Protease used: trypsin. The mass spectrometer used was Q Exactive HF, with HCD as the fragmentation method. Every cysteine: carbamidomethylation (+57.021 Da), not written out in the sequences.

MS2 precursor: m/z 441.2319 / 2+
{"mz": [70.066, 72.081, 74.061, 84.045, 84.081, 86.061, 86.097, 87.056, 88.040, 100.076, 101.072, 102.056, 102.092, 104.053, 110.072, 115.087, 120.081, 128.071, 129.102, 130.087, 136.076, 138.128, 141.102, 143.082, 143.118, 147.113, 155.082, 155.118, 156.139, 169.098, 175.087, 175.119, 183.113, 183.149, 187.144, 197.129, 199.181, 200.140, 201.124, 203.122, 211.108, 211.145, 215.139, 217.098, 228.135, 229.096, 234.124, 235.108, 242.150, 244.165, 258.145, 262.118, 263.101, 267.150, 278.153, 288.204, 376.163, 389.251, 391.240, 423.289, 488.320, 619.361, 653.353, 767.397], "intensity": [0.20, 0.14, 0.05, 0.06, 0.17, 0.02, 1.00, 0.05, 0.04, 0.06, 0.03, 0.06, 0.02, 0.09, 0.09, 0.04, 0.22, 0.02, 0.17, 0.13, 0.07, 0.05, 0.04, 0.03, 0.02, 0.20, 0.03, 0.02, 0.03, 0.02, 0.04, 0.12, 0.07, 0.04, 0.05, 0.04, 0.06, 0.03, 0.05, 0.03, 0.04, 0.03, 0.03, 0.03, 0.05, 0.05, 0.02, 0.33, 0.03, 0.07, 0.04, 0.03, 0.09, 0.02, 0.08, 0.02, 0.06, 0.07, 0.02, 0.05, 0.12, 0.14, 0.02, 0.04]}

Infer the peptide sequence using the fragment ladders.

The precursor, m/z 441.2319 with charge state 2+, has neutral mass 880.449 Da.

The y series is read from the C-terminus and starts from water plus a proton (19.018):
y1 175.119: +156.101 = R
y2 288.204: +113.085 = L/I
y3 389.251: +101.047 = T
y4 488.320: +99.069 = V
y5 619.361: +131.041 = M
Step from the final y ion to the whole peptide (MH+): 262.10 = a gap that fits D + F, or M + M (order open)

Combined: [262.10]MVTLR. These steps give only the mass of each gap. L stands for leucine or isoleucine, which have the same mass.

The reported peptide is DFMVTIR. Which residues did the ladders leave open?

- DF: calculated 262.095, observed 262.10
The peptide's calculated mass is 880.448 Da.

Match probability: 0.95
Annotation: 175.12 [y1] | 288.20 [y2] | 389.25 [y3] | 488.32 [y4] | 619.36 [y5] | 263.10 [b2] | 88.04 [a1] | 235.11 [a2] | 183.11 [int VT-H2O] | 187.14 [int TI-CO] | 197.13 [int TI-H2O] | 201.12 [int VT] | 215.14 [int TI] | 72.08 [imm(V)] | 74.06 [imm(T)] | 86.10 [imm(L/I)] | 104.05 [imm(M)] | 120.08 [imm(F)]